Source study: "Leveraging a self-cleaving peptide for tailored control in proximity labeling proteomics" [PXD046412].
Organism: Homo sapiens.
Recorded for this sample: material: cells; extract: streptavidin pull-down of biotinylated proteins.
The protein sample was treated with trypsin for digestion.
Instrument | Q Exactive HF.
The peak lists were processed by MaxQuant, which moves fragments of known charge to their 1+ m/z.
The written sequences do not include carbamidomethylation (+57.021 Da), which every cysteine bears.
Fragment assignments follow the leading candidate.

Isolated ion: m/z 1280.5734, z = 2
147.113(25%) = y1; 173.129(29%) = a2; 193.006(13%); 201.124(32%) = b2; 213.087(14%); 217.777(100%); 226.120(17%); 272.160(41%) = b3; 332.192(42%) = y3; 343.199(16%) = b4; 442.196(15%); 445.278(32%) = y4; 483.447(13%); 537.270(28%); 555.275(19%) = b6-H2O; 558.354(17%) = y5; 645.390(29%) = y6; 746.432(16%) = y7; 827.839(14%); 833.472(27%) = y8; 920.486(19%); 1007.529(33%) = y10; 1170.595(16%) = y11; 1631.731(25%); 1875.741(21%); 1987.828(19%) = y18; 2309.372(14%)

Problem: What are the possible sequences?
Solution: SIAATELEDDDDDYSSSTSLLGQK, 99%

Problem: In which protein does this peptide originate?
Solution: Splicing factor 3B subunit 1 (SF3B1, O75533), residues 57 to 80.